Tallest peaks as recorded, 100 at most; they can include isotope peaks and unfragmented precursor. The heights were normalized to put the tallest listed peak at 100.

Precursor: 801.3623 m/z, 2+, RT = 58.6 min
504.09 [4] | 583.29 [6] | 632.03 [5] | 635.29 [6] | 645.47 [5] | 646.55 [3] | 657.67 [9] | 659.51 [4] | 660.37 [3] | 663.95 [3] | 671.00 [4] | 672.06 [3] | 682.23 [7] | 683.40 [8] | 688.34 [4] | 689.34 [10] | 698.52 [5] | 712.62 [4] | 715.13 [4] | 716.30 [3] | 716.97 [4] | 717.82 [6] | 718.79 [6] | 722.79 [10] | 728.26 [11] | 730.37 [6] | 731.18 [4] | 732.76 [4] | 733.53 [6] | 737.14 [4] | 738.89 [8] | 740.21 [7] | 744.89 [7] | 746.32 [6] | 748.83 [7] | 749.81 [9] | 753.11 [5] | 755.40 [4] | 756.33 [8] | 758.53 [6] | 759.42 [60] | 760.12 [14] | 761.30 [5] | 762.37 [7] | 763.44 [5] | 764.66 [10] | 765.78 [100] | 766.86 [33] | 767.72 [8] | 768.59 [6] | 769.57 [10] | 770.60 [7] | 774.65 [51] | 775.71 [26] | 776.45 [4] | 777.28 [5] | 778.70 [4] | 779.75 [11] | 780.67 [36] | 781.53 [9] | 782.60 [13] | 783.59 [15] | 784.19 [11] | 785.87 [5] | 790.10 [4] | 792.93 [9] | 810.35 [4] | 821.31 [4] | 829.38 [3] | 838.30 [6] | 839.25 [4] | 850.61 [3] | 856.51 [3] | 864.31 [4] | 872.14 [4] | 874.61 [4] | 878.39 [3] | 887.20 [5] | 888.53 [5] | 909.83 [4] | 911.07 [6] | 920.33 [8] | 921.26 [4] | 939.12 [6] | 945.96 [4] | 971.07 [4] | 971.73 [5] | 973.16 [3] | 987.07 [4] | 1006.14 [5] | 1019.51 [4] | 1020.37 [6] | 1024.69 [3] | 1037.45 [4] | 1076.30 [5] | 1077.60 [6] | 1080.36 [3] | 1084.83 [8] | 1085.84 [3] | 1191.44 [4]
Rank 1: HGTDDGVVWM[+57.0215]NWK
Posterior probability: 35%
Explained peaks: 583.29: b6; 635.29: y4; 682.23: b7; 728.26: b12^2; 821.31: y5; 1019.51: y7

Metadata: Protease used: trypsin. Peptide fragmentation: CID. Fragments were measured at unit resolution, so match them within 0.5 m/z.